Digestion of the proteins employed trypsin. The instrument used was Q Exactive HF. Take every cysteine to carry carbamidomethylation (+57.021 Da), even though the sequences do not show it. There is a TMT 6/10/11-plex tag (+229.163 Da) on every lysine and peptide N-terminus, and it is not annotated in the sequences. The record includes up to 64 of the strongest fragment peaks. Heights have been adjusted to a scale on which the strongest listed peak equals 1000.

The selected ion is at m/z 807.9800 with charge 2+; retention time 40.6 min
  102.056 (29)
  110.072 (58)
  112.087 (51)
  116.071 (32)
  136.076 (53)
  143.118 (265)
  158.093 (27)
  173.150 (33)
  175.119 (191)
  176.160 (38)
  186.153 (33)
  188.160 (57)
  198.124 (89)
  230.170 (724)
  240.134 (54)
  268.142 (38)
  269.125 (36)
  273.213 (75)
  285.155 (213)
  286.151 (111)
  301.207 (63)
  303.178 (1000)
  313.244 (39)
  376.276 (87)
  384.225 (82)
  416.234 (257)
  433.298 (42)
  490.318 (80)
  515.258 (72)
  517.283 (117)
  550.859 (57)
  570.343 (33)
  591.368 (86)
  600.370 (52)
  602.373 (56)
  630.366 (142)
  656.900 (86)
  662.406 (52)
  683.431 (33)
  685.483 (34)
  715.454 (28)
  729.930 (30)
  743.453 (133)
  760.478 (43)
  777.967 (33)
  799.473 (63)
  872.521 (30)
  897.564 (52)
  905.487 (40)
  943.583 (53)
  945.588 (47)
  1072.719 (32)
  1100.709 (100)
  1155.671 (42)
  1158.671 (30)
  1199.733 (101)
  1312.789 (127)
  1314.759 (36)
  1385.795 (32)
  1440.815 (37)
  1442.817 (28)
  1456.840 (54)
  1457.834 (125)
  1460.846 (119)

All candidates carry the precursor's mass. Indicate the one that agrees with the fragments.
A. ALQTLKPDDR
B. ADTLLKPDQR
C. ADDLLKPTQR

B

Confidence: high, 90%
Fragment matches:
| m/z | ion |
|---|---|
| 303.178 | y2 |
| 230.170 | intact tag |
| 416.234 | b2 |
| 175.119 | y1 |
| 630.366 | b4 |
| 743.453 | b5 |
| 1312.789 | b8 |
| 517.283 | b3 |
| 286.151 | y2-NH3 |
| 1199.733 | y8 |
| 1100.709 | b6 |
| 656.900 | b8++ |
| 591.368 | y8-H2O++ |
| 273.213 | a1 |
| 515.258 | y4 |
| 799.473 | p-NH3++ |
| 301.207 | b1 |
| 550.859 | b6++ |
| 602.373 | a4 |
| 600.370 | y8++ |
| 112.087 | imm. R-NH3 |
| 1314.759 | y9 |
| 685.483 | internal TLLK |
| 570.343 | internal KPD |
| 683.431 | internal LKPD |
| 1072.719 | a6 |
| 872.521 | y5 |
| 715.454 | a5 |
| 158.093 | y1-NH3 |